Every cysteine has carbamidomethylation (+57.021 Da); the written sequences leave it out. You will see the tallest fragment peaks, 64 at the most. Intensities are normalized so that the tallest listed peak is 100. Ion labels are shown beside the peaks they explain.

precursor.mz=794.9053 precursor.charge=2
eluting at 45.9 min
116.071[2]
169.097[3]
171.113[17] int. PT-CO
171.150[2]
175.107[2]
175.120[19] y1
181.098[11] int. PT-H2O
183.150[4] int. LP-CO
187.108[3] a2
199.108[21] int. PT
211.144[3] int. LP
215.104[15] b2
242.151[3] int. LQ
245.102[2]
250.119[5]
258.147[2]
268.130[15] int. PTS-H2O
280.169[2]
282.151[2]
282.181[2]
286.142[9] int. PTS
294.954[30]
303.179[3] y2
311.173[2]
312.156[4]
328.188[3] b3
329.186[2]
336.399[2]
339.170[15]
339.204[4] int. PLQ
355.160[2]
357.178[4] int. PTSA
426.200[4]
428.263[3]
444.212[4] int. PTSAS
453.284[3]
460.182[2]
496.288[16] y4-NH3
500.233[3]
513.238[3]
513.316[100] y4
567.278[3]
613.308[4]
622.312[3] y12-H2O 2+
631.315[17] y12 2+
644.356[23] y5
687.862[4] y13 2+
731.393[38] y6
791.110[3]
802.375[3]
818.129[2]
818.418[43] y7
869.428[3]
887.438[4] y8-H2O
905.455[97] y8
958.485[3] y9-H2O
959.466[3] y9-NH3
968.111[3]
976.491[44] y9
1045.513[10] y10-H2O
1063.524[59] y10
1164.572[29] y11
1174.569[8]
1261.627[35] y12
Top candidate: VDLPTSASSSMPLQR (high)
Precursor mass error: +2.1 ppm | Protein's organism: Homo sapiens | Measured neutral mass: 1587.796 Da | Residues the ladder does not order: V1-D2, P12-L13

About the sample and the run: Species sampled: Homo sapiens. The fragments were produced by HCD.